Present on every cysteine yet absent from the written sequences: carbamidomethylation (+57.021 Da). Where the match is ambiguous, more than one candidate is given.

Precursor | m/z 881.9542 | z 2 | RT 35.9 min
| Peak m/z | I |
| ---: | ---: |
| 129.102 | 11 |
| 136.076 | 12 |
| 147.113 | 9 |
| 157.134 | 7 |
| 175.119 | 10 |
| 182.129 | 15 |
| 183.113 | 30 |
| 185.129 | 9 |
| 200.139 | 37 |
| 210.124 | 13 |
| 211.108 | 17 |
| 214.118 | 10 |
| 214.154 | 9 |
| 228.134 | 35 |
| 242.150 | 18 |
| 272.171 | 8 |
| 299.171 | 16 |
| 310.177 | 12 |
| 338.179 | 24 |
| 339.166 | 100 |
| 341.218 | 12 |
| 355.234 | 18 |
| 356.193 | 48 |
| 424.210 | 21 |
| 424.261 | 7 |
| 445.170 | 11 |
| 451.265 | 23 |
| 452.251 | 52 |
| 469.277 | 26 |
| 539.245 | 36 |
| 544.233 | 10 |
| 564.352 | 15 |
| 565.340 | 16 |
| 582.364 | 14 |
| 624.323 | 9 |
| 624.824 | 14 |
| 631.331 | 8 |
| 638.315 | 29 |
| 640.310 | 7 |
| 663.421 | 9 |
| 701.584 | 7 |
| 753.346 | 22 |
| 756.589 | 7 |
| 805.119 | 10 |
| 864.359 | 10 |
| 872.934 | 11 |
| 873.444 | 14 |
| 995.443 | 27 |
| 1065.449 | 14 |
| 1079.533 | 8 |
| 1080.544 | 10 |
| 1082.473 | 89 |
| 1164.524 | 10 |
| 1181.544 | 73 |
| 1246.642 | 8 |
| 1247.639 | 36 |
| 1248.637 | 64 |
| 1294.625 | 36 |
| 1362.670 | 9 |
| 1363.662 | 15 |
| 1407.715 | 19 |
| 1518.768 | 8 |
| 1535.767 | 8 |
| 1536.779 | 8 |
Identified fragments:
- y1-18, 129.10
- Y immonium, 136.08
- y1, 147.11
- a2, 200.14
- b2-18, 210.12
- b2-17, 211.11
- int QL-28, 214.15
- b2, 228.13
- int QL, 242.15
- y2, 310.18
- b3-18, 338.18
- b3-17, 339.17
- int VQL, 341.22
- int QLL, 355.23
- b3, 356.19
- int SNQD, 445.17
- b4-18, 451.27
- b4-17, 452.25
- b4, 469.28
- y4, 539.25
- b5-18, 564.35
- b5-17, 565.34
- b5, 582.36
- y5, 638.32
- b6-18, 663.42
- y6, 753.35
- p-17^2+, 873.44
- y8, 995.44
- y9-17, 1065.45
- y9, 1082.47
- y10-17, 1164.52
- y10, 1181.54
- y11, 1294.63
- y12, 1407.72
- y13, 1535.77
- y13 M+1, 1536.78
Interpretation: QVQLLVSNQDVDNYK (very high, 99%)
Chemical formula: C76H123N21O27
Mass error: +2.3 ppm
Explained intensity: 71%
Cleavages seen: 11 of 14
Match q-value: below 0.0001
From protein: Inositol 1,4,5-trisphosphate-gated calcium channel ITPR2 (ITPR2, Q14571)
Residues: 1096-1110
Organism: Homo sapiens
Residues the ladder does not order: Q1-V2, N8-Q9, D12-N13

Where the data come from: Derived from Homo sapiens. Experimental condition: strain: HEK293T; material: cells; treatment: paclitaxel (mitotic arrest); time: mitosis; medium: DMEM with 10% fetal bovine serum; extract: anti-FLAG immunoprecipitation, in-gel digest. Proteolytic enzyme: trypsin. Instrument: Q Exactive HF (fragmentation by HCD).